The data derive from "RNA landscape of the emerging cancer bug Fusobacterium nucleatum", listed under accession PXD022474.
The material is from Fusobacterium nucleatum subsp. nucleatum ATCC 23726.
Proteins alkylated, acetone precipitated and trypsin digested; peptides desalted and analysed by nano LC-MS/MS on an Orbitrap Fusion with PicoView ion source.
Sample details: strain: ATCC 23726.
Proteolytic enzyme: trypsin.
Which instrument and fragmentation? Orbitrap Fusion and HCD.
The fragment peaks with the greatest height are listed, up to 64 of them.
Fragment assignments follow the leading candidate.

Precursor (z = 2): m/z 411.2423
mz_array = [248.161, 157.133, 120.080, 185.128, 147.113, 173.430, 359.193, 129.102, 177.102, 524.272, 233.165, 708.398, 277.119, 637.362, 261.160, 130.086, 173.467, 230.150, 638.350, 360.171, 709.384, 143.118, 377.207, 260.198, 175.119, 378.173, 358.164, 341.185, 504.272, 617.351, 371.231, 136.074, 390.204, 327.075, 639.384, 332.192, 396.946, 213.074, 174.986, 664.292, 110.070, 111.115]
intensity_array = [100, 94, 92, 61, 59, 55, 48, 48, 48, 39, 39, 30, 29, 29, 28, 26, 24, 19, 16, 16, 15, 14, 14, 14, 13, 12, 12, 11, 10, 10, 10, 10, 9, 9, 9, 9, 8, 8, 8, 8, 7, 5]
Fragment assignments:
mz,ion
147.113,y1 +K
248.161,y2 +T
377.207,y3 +E
524.272,y4 +F
637.362,y5 +L
708.398,y6 +A
185.128,b2 +LA
129.102,y1-H2O
130.086,y1-NH3
230.150,y2-H2O
359.193,y3-H2O
360.171,y3-NH3
157.133,a2
233.165,int. LF-CO
261.160,int. LF
277.119,int. FE
390.204,int. LFE
120.080,Imm-F
ID: LALFETK [confident, 99%]
PTMs: none
Theoretical neutral mass: 820.4695 Da
Precursor mass error: +0.7 ppm
Matched intensity: 69%
Protein: Alanine--tRNA ligase (alaS, Q8RFJ8)
Position in protein: 745-751
Protein's organism: Fusobacterium nucleatum
Observed mass: 820.470 Da